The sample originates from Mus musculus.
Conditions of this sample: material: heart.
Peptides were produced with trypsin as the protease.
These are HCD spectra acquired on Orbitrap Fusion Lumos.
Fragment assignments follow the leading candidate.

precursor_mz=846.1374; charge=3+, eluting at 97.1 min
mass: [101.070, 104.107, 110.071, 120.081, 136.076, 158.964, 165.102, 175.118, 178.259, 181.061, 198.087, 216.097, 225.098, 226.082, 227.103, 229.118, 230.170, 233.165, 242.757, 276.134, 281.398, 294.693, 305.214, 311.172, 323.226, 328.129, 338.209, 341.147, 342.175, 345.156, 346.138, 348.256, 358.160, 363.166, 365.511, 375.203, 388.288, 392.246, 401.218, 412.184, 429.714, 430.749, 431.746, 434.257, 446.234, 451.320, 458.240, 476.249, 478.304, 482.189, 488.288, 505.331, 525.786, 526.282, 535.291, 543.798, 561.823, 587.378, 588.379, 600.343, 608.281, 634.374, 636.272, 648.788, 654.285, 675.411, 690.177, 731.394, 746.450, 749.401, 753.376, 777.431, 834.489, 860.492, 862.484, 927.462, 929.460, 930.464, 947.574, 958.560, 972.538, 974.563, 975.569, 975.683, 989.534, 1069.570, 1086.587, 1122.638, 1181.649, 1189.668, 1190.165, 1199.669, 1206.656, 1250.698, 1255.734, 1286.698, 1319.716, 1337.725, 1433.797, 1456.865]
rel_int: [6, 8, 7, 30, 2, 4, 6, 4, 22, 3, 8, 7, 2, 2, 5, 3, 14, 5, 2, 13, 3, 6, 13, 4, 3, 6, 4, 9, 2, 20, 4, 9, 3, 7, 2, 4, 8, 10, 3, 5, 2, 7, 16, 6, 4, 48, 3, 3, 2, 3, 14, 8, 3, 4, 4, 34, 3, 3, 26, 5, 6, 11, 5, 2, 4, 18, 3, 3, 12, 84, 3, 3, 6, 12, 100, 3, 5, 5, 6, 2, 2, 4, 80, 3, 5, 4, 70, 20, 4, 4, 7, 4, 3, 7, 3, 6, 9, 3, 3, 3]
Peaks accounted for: 101.070: immonium Q | 110.071: immonium H | 120.081: immonium F | 198.087: int(QS-H2O) | 216.097: int(QS) | 225.098: int(SH) | 227.103: int(PE) | 229.118: int(DL) | 276.134: int(FQ) | 294.693: y2 2+ | 305.214: cleaved tag | 338.209: y3 2+ | 341.147: int(PEN) | 345.156: int(FQS-H2O) | 358.160: int(LED) | 363.166: int(FQS) | 392.246: b1 | 412.184: int(PENA) | 430.749: y5 2+ | 451.320: y1 | 476.249: int(IFQS) | 505.331: b2 | 543.798: y7 2+ | 588.379: y2 | 600.343: y8 2+ | 634.374: b3 | 636.272: int(PENASH) | 675.411: y3 | 731.394: b4-H2O | 746.450: y4 | 749.401: b4 | 834.489: a5 | 860.492: y5 | 862.484: b5 | 947.574: a6 | 975.569: b6 | 989.534: y6 | 1069.570: y7-NH3 | 1086.587: y7 | 1122.638: b7 | 1199.669: y8 | 1250.698: b8 | 1286.698: y9 | 1319.716: b9-H2O | 1337.725: b9 | 1433.797: b10-NH3
Plausible peptides:
#1 [+304.2071]-SLEDLIFQSLPENASHK[+304.2071] - secure
Modified residues: a TMTpro tag on the N-terminus and a TMTpro tag on K17; Formula: C101[13C]14H184N24[15N]4O35; Monoisotopic mass: 2535.3830 Da; Mass error: +2.9 ppm; Intensity explained: 75%; Protein match: Arginyl-tRNA--protein transferase 1 (Ate1, Q9Z2A5); Neutral mass: 2535.390 Da